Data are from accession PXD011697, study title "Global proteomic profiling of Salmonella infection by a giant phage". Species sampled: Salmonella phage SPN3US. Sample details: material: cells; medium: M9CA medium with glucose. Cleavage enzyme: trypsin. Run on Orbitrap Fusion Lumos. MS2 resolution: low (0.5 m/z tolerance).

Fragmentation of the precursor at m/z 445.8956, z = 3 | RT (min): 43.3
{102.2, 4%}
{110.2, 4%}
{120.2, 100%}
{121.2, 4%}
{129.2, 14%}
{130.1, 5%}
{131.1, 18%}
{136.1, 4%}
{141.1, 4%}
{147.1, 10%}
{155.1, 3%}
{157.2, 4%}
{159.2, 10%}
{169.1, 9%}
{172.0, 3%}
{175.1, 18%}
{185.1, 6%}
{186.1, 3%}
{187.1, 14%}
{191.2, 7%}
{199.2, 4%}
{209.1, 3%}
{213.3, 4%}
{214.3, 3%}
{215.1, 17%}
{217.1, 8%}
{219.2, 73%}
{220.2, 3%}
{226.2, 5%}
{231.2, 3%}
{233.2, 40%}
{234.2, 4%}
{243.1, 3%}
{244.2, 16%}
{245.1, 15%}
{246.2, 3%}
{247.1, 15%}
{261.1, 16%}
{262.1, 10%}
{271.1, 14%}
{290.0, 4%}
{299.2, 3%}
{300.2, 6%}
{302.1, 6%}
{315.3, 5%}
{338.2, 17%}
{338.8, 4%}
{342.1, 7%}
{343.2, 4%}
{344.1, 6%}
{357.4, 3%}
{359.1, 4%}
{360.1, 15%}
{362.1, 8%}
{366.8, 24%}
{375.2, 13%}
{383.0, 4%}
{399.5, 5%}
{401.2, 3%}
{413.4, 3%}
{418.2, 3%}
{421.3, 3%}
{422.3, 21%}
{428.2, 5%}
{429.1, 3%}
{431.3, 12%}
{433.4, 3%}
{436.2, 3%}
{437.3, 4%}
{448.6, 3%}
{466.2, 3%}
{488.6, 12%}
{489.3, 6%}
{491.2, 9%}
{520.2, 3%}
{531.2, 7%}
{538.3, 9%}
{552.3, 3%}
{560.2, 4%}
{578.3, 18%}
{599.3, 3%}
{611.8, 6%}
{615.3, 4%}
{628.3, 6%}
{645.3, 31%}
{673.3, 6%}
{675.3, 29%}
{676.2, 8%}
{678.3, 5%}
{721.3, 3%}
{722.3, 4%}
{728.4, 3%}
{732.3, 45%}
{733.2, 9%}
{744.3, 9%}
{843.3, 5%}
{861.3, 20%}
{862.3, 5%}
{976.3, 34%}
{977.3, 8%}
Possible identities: {"IFVDEGPSMK[Carbamidomethyl]R": "75%"}
Fragment annotation:
175.1 y(1)+ +R
491.2 y(3)+ +MK[Carbamidomethyl]
578.3 y(4)+ +S
675.3 y(5)+ +P
338.2 y(5)++
732.3 y(6)+ +G
366.8 y(6)++
861.3 y(7)+ +E
431.3 y(7)++
538.3 y(9)++ +VD
611.8 y(10)++ +F
261.1 b(2)+ +IF
131.1 b(2)++
560.2 y(4)-H2O+
422.3 y(7)-H2O++
243.1 b(2)-H2O+
233.2 a(2)+
360.1 y(2)+ or b(3)+
488.6 y(8)++ or b(9)++
976.3 y(8)+ or b(9)+
120.2 Imm-F
676.2 y(5)+ isotope
733.2 y(6)+ isotope
862.3 y(7)+ isotope